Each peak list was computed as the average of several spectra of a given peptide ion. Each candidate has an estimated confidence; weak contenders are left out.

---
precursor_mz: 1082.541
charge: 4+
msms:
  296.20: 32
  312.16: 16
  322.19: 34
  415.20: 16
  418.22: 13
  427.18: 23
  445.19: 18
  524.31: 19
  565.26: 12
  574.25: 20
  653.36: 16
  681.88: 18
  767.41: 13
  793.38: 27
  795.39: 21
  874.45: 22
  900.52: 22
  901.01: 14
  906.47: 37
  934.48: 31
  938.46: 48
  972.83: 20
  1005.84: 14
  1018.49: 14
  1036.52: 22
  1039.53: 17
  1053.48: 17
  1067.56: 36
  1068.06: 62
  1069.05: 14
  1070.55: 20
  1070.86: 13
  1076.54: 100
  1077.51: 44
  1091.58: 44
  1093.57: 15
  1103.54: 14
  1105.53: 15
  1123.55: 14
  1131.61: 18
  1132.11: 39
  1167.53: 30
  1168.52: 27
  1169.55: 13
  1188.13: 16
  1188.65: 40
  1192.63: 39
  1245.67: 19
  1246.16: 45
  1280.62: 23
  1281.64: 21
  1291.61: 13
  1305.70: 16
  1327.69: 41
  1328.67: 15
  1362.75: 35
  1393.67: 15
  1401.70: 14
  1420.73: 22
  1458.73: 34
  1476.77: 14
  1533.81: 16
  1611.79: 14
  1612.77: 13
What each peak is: b(3)-H2O+ at 296.20, y(3)+ at 418.22, y(4)+ at 565.26, y(7)-CH4SO+ at 874.45, y(7)+ at 938.46, b(10)-H2O+ at 1018.49, b(10)+ at 1036.52, y(8)+ at 1053.48, y(9)-CH4SO+ at 1103.54, b(11)-H2O+ at 1105.53, b(11)+ at 1123.55, y(9)+ at 1167.53, y(9)+ isotope at 1168.52, y(10)+ at 1280.62, y(22)++ at 1281.64
Sequence: LSLYTAC(+57.02)GGISPAYTLPVVLDVGTNN(+0.98)QQLLNDPLYM(+15.99)GWR (tentative, 45%); LSLYTAC(+57.02)GGISPAYTLPVVLDVGTN(+0.98)NQQLLNDPLYM(+15.99)GWR (tentative, 40%)
Taxon: Escherichia coli

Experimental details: Biological source: Escherichia coli. Fragmentation type: HCD.